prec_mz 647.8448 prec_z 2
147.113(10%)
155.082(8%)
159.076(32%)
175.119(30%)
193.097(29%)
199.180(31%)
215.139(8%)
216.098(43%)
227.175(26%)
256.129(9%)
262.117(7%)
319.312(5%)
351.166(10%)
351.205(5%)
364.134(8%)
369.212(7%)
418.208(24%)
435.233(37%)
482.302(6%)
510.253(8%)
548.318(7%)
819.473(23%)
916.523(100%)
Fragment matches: internal-PG at 155.082, b2 at 159.076, y1 at 175.119, internal-LI-CO at 199.180, internal-TL at 215.139, b3 at 216.098, internal-LI at 227.175, internal-PGT at 256.129, internal-PGTL at 369.212, y3-NH3 at 418.208, y3 at 435.233, y4 at 548.318, y7 at 819.473, y8 at 916.523
Possible identities:
1. SAGYPGTLIPYR [0.99]
Modified residues: none
Molecular formula: C60H91N15O17
Calculated mass: 1293.6717 Da
Precursor error: +2.6 ppm
Share of listed intensity explained: 81%
Backbone bonds with an ion: 7 of 11
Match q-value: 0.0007
Protein: Dehydrogenase/reductase SDR family member 11 (DHRS11, Q6UWP2)
Location: 57-68
Protein's organism: Homo sapiens
Neutral mass: 1293.675 Da

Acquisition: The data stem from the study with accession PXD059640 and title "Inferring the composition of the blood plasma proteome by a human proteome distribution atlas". Sample origin: Homo sapiens. Cleaved with trypsin. Instrument: Q Exactive (fragmentation by HCD).